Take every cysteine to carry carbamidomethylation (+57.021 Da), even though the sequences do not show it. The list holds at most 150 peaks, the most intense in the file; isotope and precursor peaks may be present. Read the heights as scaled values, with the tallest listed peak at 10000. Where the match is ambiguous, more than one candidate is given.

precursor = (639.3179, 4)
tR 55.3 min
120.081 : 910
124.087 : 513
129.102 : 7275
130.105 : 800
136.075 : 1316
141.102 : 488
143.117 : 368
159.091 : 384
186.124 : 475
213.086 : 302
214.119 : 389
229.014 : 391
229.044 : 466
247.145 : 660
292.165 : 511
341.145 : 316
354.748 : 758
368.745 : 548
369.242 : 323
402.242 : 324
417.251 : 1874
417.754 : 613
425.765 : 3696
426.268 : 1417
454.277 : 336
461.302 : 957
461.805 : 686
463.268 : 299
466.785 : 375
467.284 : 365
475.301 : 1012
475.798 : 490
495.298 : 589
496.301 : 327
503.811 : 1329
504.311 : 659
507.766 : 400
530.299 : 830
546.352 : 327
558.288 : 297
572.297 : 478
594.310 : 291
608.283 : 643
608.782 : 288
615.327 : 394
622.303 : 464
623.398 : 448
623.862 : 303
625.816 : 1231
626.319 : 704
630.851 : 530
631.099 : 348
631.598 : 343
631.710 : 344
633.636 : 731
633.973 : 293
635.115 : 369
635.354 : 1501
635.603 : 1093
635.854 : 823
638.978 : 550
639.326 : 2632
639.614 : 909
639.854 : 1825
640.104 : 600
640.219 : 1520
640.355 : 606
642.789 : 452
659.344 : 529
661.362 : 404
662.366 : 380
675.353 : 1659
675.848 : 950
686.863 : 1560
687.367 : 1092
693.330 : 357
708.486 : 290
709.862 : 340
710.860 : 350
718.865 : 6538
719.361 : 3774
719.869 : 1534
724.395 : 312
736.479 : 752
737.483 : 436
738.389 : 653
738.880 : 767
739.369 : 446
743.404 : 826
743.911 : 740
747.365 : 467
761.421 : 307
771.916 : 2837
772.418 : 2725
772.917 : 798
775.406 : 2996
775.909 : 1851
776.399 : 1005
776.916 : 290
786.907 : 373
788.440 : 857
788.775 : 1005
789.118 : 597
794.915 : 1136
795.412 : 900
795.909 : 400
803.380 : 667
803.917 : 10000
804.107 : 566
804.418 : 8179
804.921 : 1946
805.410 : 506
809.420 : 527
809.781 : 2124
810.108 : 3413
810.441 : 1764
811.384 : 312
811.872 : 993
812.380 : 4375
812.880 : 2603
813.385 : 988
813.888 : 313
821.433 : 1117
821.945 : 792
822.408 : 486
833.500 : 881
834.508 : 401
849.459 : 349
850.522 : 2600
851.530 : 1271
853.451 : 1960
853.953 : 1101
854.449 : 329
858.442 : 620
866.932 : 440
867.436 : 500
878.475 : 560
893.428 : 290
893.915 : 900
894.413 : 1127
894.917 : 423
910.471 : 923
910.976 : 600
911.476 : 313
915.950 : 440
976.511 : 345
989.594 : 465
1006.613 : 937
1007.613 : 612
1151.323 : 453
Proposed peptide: KFGIEKEVRVCEPCYEQLNR
ID confidence: strong
Also possible: n/a
Modifications: only the fixed ones
Chemical formula: C110H176N32O34S2
Monoisotopic mass: 2553.2468 Da
Matched intensity: 10%
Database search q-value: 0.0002
Annotation: {"120.081": "imm(F)", "136.075": "imm(Y)", "402.242": "y3", "530.299": "y4", "558.288": "b5-NH3", "659.344": "y5", "738.389": "b12^2+", "786.907": "b13^2+", "803.380": "y12-H2O^2+", "812.380": "y12^2+", "812.880": "y12^2+ isotope", "813.385": "y12^2+ 2nd isotope", "813.888": "y12^2+ 3rd isotope", "822.408": "y6", "866.932": "b14^2+", "867.436": "b14^2+ isotope"}
Probable second peptide in the scan: KGIRPAINVGLSVSRVGSAAQTRAM(ox), 4+, precursor 639.61. Ions: b2 186.124, b6 623.398, y6 693.330, b7 736.479, b8 850.522, b10 1006.613

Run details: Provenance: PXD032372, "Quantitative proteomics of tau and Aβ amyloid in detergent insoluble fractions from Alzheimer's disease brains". Organism of origin: Homo sapiens. Sample details: material: frontal cortex; clinical group: Alzheimer's disease. Digest: Lys-N. Note that the data were acquired on Orbitrap Eclipse with HCD fragmentation.